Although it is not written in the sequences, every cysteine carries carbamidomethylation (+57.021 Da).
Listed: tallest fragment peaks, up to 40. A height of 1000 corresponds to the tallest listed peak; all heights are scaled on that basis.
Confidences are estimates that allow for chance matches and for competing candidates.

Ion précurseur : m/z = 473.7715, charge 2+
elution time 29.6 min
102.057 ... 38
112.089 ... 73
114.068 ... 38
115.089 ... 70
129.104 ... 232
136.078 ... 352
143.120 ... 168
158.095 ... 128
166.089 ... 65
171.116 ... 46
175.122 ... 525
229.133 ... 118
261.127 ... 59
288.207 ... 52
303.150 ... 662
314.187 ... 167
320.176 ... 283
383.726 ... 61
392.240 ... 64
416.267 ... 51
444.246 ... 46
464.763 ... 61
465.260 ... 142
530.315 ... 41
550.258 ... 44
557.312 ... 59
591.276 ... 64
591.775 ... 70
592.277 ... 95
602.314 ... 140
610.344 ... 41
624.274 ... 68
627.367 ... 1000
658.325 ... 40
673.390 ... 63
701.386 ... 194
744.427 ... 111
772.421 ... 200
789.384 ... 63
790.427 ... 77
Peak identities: y6 at 627.367, b2-NH3 at 303.150, y1 at 175.122, immonium Y at 136.078, b2 at 320.176, b7 at 772.421, b6 at 701.386, AV-CO internal at 143.120, y6++ at 314.187, p-NH3++ at 465.260, b5 at 602.314, y1-NH3 at 158.095, y2-NH3 at 229.133, a7 at 744.427, immonium R-NH3 at 112.089, y7++ at 392.240, a6 at 673.390, y7-NH3++ at 383.726, p-H2O++ at 464.763, y4 at 416.267, AV internal at 171.116, y6-NH3 at 610.344, y5 at 530.315
Candidate sequences:
* YRPNAVAR [almost certain, 99%]
Mods: none | Formula: C41H67N15O11 | Calculated mass: 945.5144 Da | Precursor error: +14.8 ppm | Intensity explained: 80% | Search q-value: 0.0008 | Neutral mass: 945.528 Da | Order taken from the database: none

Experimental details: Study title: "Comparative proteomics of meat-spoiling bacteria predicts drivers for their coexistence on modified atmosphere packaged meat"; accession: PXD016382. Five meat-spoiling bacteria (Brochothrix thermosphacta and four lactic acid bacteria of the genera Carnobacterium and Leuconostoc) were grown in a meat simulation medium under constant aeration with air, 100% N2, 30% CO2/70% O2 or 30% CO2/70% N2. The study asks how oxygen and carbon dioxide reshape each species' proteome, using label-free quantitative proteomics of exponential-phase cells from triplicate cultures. Sample details: material: bacterial cells; medium: meat simulation medium; time: exponential growth phase. Digestion was done with trypsin. Mass spectrometer: Q Exactive HF-X. Fragmentation method: HCD.